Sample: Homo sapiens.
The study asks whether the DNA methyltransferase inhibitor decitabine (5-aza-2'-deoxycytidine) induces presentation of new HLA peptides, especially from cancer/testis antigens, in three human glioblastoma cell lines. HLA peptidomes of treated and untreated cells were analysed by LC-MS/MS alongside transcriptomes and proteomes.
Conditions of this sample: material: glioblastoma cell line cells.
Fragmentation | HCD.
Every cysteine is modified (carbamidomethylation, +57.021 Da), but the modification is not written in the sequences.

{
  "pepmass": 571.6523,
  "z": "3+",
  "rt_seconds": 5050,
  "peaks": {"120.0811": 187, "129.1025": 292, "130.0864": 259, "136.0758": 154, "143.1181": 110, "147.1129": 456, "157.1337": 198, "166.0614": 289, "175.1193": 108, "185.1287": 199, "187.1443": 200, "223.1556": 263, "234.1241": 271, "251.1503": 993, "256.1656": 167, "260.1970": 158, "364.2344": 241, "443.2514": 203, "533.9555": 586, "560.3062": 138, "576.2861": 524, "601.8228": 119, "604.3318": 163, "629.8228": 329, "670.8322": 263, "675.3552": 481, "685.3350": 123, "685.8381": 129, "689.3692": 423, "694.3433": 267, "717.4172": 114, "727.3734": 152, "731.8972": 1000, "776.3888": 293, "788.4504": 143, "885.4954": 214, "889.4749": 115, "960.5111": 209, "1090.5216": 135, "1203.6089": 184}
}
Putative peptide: LHLFASEQREEIIK
Match confidence: 90%
Modified residues: none | Theoretical neutral mass: 1711.9257 Da | Explained intensity: 52% | Bond coverage: 7 of 13 | Observed mass: 1711.935 Da | Order not shown by the fragments: A5-E11
Matched peaks: imm. F (120.0811), y1-H2O (129.1025), y1-NH3 (130.0864), y1 (147.1129), y3^2 (187.1443), a2 (223.1556), b2 (251.1503), y2 (260.1970), b3 (364.2344), y13^3 (533.9555), y10^2 (601.8228), b11^2 (670.8322), y11^2 (675.3552), b12^2 (727.3734), y12^2 (731.8972)